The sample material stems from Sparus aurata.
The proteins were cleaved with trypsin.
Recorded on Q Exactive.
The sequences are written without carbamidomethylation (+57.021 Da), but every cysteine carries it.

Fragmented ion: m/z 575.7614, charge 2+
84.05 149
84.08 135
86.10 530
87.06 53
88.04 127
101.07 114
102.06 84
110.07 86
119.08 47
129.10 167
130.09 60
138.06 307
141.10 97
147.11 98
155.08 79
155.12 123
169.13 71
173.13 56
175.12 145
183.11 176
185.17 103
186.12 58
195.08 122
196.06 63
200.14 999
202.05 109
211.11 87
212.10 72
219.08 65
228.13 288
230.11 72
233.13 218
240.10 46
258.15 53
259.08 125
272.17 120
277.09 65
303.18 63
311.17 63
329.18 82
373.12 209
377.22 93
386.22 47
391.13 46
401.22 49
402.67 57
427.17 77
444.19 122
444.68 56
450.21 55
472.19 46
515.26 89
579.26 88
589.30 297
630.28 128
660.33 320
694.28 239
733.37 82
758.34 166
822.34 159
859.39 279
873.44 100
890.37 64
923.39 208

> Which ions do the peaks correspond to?
84.05: imm(E-H2O); 86.10: imm(L/I); 87.06: a1; 88.04: imm(D); 101.07: imm(Q); 102.06: imm(E); 175.12: y1; 200.14: a2; 211.11: b2-NH3; 228.13: b2; 303.18: y2; 311.17: b3-H2O; 329.18: b3; 386.22: y3-CH4SO; 402.67: y6-H2O²⁺; 450.21: y3; 515.26: y4-CH4SO; 579.26: y4; 630.28: y5-CH4SO; 694.28: y5; 758.34: y6-CH4SO; 822.34: y6; 859.39: y7-CH4SO; 923.39: y7

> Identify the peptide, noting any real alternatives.
NLTQDEM(ox)QR, 99%

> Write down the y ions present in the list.
y1, y2, y3, y4, y5, y6 and y7.